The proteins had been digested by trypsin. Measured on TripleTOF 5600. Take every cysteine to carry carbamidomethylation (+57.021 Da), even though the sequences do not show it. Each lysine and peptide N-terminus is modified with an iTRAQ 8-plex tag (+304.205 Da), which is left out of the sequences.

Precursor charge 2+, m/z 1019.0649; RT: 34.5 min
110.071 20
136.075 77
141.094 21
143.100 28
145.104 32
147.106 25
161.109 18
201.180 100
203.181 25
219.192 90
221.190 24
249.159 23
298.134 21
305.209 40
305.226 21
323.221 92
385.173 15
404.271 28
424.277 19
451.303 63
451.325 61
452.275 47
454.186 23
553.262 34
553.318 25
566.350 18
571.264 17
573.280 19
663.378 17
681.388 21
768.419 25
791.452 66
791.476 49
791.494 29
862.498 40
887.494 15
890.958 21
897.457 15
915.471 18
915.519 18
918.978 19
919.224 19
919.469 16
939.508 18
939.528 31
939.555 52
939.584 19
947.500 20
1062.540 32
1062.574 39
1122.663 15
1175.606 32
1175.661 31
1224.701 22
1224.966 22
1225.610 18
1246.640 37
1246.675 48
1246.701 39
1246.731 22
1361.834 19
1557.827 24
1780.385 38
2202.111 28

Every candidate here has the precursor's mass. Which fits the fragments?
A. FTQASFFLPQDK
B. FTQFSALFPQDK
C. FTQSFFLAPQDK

Choice C, FTQSFFLAPQDK. Matched fragment ions of the b and y series: 7 for A, 9 for B and 13 for C.

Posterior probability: 99%
Ion assignments: 451.325 (y1+); 566.350 (y2+); 791.452 (y4+); 862.498 (y5+); 1122.663 (y7+); 452.275 (b1+); 553.318 (b2+); 681.388 (b3+); 768.419 (b4+); 915.471 (b5+); 1062.540 (b6+); 1175.661 (b7+); 1246.675 (b8+); 663.378 (b3-H2O+); 887.494 (a5+)